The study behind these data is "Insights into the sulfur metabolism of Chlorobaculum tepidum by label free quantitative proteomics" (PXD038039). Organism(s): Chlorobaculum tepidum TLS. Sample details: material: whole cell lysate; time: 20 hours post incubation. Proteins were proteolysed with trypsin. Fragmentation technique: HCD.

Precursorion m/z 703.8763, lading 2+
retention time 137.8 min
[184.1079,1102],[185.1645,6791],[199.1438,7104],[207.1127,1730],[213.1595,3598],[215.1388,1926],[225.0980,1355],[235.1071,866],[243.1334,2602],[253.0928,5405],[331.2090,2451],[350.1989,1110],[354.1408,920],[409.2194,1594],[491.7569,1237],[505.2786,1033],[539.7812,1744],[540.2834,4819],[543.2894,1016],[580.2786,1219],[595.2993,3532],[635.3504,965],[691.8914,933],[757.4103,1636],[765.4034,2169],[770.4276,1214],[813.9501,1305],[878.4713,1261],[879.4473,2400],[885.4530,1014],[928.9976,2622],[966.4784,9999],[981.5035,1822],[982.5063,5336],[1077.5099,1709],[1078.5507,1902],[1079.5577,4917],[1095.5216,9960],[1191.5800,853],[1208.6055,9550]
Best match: VVIESNGLWSFR
Conf.: 0.99
Close rivals: none
Mods: none; Elemental formula: C65H99N17O18; Theoretical neutral mass: 1405.7354 Da; Mass error: +1.9 ppm; Cleavages seen: 7 of 11; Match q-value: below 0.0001; Protein match: 3-phosphoshikimate 1-carboxyvinyltransferase (aroA, Q8KB71); Neutral mass: 1405.738 Da; Order not shown by the fragments: G7-L8, S10-R12
Fragment assignments:
[184.1079,1102] [unassigned],[185.1645,6791] [internal VI-CO],[199.1438,7104] [b2],[207.1127,1730] [internal SF-CO],[213.1595,3598] [internal VI],[215.1388,1926] [internal IE-CO],[225.0980,1355] [unassigned],[235.1071,866] [internal SF],[243.1334,2602] [internal IE],[253.0928,5405] [unassigned],[331.2090,2451] [unassigned],[350.1989,1110] [unassigned],[354.1408,920] [unassigned],[409.2194,1594] [y3],[491.7569,1237] [unassigned],[505.2786,1033] [unassigned],[539.7812,1744] [unassigned],[540.2834,4819] [unassigned],[543.2894,1016] [unassigned],[580.2786,1219] [unassigned],[595.2993,3532] [y4],[635.3504,965] [unassigned],[691.8914,933] [unassigned],[757.4103,1636] [unassigned],[765.4034,2169] [y6],[770.4276,1214] [unassigned],[813.9501,1305] [unassigned],[878.4713,1261] [unassigned],[879.4473,2400] [y7],[885.4530,1014] [unassigned],[928.9976,2622] [unassigned],[966.4784,9999] [y8],[981.5035,1822] [b9-NH3],[982.5063,5336] [unassigned],[1077.5099,1709] [y9-H2O],[1078.5507,1902] [unassigned],[1079.5577,4917] [unassigned],[1095.5216,9960] [y9],[1191.5800,853] [y10-NH3],[1208.6055,9550] [y10]